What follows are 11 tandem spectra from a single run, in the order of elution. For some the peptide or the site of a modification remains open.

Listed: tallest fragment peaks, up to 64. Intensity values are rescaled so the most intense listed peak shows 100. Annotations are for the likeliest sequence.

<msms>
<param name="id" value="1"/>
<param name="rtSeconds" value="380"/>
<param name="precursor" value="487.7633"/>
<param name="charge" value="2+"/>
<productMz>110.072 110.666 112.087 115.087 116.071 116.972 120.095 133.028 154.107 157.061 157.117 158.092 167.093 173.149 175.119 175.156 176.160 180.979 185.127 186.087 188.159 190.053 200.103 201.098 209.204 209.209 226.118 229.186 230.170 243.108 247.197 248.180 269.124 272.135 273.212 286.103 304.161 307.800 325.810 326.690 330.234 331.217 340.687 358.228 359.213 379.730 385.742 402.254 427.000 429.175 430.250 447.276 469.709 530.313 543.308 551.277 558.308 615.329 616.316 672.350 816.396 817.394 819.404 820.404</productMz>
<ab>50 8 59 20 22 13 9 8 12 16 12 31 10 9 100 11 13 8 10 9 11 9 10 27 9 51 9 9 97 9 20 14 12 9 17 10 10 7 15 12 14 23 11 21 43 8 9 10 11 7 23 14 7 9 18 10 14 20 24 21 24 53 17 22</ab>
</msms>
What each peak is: {"175.12": "y1 +R", "616.32": "y6", "359.21": "b1 +(+229.16)-E", "430.25": "b2 +A", "558.31": "b3 +Q", "615.33": "b4 +G", "672.35": "b5 +G", "158.09": "y1-NH3", "331.22": "a1", "402.25": "a2", "530.31": "a3", "243.11": "internal QGG", "112.09": "immonium R-NH3", "230.17": "whole tag"}
Sequence: (+229.16)-EAQGGQR (highly likely)
Theoretical neutral mass: 973.5144 Da; Intensity explained: 39%

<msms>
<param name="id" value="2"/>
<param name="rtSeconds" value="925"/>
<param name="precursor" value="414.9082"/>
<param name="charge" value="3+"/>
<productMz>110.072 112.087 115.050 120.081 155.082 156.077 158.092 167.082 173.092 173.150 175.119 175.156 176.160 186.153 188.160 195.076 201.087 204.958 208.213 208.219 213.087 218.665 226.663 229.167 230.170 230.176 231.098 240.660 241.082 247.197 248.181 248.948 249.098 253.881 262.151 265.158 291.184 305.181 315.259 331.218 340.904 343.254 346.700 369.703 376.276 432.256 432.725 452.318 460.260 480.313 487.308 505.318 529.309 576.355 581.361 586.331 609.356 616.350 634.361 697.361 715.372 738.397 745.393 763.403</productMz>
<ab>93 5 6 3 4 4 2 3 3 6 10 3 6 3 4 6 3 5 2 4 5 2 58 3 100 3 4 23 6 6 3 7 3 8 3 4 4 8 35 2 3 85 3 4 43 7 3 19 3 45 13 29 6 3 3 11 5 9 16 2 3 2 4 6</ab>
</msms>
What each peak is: {"376.28": "y1 +K(+229.16)", "505.32": "y2 +E", "634.36": "y3 +E", "609.36": "b5", "738.40": "b6 +E", "487.31": "y2-H2O", "616.35": "y3-H2O", "581.36": "a5", "230.17": "whole tag"}
Sequence: (+229.16)-GPAPGEEK(+229.16) (about even)

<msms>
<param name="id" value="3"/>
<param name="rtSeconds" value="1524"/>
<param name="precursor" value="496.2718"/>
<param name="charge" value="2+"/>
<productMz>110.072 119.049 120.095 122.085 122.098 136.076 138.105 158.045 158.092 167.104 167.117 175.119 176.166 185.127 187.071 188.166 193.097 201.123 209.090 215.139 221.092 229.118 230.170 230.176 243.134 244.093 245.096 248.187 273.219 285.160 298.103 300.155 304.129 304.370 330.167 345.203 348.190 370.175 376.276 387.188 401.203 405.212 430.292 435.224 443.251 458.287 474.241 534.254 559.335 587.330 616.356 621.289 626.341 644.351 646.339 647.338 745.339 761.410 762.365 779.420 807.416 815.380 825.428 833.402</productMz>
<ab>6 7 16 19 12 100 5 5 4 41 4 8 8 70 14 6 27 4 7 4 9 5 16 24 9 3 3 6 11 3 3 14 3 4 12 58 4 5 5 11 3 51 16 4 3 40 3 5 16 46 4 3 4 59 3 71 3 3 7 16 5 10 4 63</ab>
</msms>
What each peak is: none
Sequence: no reliable match

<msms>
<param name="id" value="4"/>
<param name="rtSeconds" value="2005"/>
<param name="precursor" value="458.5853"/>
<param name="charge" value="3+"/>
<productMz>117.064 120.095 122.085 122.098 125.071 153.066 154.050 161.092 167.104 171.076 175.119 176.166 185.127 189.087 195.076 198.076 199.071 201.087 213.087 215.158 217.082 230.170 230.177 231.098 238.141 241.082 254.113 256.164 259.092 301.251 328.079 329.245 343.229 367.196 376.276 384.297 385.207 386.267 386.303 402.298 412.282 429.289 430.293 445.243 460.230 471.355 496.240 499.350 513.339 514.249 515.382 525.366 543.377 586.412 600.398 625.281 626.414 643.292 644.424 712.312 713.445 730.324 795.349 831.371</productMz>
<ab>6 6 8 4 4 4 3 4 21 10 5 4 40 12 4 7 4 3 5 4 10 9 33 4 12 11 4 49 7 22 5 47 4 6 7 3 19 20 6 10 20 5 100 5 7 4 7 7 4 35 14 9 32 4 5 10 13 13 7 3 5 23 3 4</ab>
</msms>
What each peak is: none
Sequence: no confident match

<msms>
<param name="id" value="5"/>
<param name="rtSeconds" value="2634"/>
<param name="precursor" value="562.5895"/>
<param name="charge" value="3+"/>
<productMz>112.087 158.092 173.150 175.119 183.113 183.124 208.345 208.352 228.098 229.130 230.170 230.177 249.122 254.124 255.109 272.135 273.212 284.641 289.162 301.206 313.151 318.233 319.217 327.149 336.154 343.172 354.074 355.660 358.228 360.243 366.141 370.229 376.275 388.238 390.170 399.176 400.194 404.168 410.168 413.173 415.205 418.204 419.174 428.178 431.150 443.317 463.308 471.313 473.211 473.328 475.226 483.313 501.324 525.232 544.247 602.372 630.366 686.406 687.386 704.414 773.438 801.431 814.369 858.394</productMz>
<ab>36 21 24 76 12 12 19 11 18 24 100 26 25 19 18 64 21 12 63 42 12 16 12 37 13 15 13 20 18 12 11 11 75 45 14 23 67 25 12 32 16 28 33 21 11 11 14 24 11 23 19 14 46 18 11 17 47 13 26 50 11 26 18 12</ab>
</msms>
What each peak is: none
Sequence: no confident match

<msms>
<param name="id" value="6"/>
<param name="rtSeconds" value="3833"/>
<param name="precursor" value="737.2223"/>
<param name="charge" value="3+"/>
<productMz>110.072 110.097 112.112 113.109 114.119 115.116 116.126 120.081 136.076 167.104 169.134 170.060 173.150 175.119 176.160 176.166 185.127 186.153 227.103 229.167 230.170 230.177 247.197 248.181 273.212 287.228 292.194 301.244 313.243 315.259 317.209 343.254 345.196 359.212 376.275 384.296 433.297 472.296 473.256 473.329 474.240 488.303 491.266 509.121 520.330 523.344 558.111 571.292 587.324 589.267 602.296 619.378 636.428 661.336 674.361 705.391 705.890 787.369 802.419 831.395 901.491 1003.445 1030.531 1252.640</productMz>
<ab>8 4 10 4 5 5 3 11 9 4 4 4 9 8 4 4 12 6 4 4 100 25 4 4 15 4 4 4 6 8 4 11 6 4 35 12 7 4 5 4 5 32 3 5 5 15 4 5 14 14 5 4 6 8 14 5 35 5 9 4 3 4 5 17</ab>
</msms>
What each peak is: none
Sequence: no confident match

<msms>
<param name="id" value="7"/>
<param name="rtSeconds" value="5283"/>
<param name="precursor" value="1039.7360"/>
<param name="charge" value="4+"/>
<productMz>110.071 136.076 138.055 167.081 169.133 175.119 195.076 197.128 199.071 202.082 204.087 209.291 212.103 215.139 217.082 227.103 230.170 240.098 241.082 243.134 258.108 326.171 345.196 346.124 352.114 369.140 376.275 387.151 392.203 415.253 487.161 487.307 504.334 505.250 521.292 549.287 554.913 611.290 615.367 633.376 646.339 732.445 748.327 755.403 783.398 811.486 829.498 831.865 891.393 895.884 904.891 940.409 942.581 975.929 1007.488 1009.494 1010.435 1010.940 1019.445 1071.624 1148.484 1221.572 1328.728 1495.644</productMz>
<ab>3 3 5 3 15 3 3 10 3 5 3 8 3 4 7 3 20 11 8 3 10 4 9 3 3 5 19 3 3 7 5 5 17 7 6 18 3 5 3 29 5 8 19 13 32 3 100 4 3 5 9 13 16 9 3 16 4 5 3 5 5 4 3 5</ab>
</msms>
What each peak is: none
Sequence: not identified

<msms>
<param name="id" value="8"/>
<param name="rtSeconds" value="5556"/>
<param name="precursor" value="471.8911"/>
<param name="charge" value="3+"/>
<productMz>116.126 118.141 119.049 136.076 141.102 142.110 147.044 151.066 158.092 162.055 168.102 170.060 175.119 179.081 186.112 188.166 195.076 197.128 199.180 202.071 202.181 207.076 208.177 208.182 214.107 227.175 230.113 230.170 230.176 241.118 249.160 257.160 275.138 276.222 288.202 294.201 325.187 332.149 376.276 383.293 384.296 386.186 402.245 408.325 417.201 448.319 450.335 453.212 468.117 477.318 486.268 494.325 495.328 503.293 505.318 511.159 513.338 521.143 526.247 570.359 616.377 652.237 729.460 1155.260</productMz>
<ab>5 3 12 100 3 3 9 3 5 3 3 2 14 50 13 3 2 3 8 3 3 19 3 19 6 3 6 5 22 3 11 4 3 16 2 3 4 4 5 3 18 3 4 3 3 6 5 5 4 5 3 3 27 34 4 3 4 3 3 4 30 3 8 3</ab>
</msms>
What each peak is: none
Sequence: no confident match

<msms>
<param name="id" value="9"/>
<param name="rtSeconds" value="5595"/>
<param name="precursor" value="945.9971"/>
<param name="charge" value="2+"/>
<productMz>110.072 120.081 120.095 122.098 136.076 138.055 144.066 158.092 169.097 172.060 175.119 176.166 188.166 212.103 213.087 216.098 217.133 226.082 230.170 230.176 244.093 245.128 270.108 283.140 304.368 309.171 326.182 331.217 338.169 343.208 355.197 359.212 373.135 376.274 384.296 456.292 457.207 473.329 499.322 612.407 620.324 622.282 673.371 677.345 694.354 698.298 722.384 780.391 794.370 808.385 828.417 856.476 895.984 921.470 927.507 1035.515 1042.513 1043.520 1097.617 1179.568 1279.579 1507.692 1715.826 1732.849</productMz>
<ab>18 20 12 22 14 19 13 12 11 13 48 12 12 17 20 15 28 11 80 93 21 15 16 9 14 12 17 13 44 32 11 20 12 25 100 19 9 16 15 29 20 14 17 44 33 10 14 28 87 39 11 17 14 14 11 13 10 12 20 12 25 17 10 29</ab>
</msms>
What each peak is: none
Sequence: not identified

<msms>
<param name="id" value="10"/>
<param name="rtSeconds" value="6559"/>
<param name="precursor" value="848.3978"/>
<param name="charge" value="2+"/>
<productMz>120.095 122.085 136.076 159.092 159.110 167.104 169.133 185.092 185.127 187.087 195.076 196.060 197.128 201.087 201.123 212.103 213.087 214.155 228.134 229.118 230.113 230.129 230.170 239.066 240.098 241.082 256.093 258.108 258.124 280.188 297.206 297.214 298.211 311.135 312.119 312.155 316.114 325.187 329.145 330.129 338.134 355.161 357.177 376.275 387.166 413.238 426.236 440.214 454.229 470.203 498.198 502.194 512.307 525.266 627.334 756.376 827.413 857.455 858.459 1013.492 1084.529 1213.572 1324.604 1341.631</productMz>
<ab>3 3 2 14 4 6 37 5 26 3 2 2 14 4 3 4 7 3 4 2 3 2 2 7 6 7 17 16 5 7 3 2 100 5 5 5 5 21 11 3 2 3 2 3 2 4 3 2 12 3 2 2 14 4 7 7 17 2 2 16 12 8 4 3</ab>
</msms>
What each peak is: none
Sequence: unassigned

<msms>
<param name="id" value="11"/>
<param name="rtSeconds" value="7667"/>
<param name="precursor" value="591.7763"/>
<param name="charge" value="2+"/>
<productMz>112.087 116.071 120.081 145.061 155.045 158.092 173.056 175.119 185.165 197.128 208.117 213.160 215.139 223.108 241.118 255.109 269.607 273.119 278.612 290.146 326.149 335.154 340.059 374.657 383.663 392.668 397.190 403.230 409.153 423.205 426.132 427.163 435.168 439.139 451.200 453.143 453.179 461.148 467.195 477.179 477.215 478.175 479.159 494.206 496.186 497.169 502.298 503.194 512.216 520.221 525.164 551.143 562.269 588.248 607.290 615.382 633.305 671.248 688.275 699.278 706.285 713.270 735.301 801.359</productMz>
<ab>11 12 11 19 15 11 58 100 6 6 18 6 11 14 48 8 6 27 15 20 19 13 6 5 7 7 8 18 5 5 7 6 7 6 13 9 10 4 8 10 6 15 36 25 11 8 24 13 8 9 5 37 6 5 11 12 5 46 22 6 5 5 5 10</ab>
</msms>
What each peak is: none
Sequence: unknown

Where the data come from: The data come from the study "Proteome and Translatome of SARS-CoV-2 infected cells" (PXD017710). The material is from Homo sapiens. Human cells were infected with SARS-CoV-2 and their proteome and translatome were profiled at 2, 6, 10 and 24 hours after infection. Samples were multiplexed with TMT labelling, with a bridge channel of control sample, and the pooled multiplex was fractionated by high-pH reversed-phase chromatography. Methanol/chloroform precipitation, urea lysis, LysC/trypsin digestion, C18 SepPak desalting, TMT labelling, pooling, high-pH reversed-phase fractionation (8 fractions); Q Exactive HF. Experimental condition: run type: fraction series; material: cells; fraction: 1. Peptides were generated by digestion with trypsin. The fragmentation method was HCD, and the measurements were made on Q Exactive HF.